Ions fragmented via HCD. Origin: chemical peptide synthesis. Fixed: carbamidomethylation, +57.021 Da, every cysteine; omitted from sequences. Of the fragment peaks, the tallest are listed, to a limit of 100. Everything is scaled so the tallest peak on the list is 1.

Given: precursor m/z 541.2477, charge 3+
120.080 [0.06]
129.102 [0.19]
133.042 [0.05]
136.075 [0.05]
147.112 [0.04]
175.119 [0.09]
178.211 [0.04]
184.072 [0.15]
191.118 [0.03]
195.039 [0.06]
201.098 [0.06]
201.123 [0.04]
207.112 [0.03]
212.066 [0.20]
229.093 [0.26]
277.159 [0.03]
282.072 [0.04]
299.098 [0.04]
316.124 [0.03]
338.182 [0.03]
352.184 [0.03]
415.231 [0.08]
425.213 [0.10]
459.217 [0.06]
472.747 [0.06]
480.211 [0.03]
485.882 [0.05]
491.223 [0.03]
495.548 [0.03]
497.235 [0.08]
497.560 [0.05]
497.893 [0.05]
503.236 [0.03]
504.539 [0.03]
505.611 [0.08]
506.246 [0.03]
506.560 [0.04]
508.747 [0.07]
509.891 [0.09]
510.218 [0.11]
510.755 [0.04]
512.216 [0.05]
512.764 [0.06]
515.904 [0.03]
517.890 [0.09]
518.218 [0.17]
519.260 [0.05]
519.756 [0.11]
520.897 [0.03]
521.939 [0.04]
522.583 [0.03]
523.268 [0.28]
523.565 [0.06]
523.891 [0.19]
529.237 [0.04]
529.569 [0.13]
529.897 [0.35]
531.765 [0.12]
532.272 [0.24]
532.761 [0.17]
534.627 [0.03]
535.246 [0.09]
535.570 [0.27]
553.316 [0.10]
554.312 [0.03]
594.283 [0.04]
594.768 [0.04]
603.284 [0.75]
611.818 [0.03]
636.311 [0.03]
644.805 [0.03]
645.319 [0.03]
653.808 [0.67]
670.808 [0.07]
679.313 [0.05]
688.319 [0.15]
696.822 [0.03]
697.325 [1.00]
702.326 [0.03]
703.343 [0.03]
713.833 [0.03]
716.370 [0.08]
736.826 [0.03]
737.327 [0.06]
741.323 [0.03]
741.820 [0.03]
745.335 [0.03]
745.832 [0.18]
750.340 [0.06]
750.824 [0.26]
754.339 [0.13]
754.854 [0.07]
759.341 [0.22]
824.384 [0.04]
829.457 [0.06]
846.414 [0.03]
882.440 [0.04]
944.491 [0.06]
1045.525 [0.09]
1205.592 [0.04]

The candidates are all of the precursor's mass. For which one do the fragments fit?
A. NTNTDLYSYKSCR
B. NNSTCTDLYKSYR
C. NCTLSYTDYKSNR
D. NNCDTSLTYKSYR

(B)
Count of matched b and y ions: 2 for A, 18 for B, 2 for C and 9 for D.

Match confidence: confident, 99%
Fragment ions: {"697.325": "y(11)^2", "603.284": "y(9)^2", "653.808": "y(10)^2", "523.268": "y(8)^2", "535.570": "p-NH3^3", "229.093": "b(2)", "212.066": "b(2)-NH3", "745.832": "y(12)-NH3^2", "688.319": "y(11)-H2O^2", "754.339": "y(12)^2", "425.213": "y(3)", "553.316": "y(4)", "535.246": "p-H2O^3", "175.119": "y(1)", "1045.525": "y(8)", "415.231": "y(6)^2", "716.370": "y(5)", "829.457": "y(6)", "944.491": "y(7)", "201.098": "a(2)", "472.747": "y(7)^2", "133.042": "immonium C(cam)", "136.075": "immonium Y", "594.768": "y(9)-NH3^2", "594.283": "y(9)-H2O^2", "299.098": "b(3)-NH3", "745.335": "y(12)-H2O^2", "338.182": "y(2)", "503.236": "y(12)^3", "644.805": "y(10)-H2O^2", "277.159": "y(4)^2", "316.124": "b(3)"}